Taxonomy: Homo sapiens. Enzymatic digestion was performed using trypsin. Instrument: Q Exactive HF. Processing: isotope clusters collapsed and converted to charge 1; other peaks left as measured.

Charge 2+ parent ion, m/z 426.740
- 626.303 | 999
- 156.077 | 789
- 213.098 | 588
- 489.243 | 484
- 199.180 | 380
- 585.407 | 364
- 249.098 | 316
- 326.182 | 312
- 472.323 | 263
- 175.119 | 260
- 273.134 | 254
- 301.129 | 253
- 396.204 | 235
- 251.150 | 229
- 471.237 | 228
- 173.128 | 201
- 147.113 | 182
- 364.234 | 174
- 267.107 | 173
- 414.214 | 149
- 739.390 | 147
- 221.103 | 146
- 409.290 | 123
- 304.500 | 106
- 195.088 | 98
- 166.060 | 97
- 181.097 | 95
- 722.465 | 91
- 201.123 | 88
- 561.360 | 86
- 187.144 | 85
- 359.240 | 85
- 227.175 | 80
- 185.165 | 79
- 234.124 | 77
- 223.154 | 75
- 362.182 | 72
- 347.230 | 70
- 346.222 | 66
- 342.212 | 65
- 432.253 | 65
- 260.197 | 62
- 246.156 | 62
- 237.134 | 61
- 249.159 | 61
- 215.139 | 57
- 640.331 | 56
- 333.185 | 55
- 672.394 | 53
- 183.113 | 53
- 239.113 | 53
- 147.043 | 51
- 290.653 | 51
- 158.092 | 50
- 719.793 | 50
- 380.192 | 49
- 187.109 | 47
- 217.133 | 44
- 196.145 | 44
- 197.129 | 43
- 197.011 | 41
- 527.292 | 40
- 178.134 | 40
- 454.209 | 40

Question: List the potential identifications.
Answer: LLHYLGH
How sure: 99%
Other possibilities: none

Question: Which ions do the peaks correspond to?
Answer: 156.077 y1; 213.098 y2; 326.182 y3; 489.243 y4; 626.303 y5; 739.390 y6; 227.175 b2; 364.234 b3; 527.292 b4; 195.088 y2-H2O; 471.237 y4-H2O; 346.222 b3-H2O; 199.180 a2; 223.154 internal LH-CO; 251.150 internal LH; 273.134 internal HY-CO; 301.129 internal HY; 414.214 internal LHY

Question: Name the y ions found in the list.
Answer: y1, y2, y3, y4, y5 and y6.

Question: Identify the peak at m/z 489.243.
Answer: The peak at m/z 489.243 comes from y4, that is, the last 4 residues (YLGH), charge 1+.